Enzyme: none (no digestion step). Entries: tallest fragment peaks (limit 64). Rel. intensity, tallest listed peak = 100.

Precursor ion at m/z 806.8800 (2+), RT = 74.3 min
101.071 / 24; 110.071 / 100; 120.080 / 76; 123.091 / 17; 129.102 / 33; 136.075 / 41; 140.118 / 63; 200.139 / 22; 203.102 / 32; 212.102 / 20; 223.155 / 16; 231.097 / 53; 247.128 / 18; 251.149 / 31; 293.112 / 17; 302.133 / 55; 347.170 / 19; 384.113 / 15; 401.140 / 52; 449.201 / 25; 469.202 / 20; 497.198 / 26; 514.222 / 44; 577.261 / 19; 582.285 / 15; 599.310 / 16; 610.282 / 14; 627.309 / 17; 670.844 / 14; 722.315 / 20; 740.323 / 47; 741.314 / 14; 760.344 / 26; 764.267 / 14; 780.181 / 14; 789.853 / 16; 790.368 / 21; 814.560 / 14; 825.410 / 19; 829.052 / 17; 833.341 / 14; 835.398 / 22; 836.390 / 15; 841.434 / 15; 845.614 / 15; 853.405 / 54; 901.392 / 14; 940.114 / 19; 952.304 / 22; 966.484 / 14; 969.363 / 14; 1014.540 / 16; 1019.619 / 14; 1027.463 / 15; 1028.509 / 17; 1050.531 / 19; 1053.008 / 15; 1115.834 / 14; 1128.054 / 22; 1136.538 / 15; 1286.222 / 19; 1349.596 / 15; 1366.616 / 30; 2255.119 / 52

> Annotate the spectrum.
247.128,y2 +ID
760.344,y7
231.097,b2 +TE
302.133,b3 +A
449.201,b4 +F
577.261,b5 +Q
740.323,b6 +Y
853.405,b7 +I
966.484,b8 +I
1366.616,b12
514.222,y5-H2O
722.315,b6-H2O
835.398,b7-H2O
1349.596,b12-NH3
203.102,a2
825.410,a7
347.170,internal AFQ
401.140,internal DNNG
101.071,immonium Q
120.080,immonium F
136.075,immonium Y

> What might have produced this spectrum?
TEAFQYIIDNNGID
Confidence: near certain, 99%
Other candidates: nothing close

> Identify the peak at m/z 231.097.
Peak m/z 231.097 -> b2: the first 2 residues (TE), charge 1+.

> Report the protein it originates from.
Cathepsin S (CTSS, P25326), residues 186 to 199.

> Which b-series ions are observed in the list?
b2, b3, b4, b5, b6, b7, b8 and b12.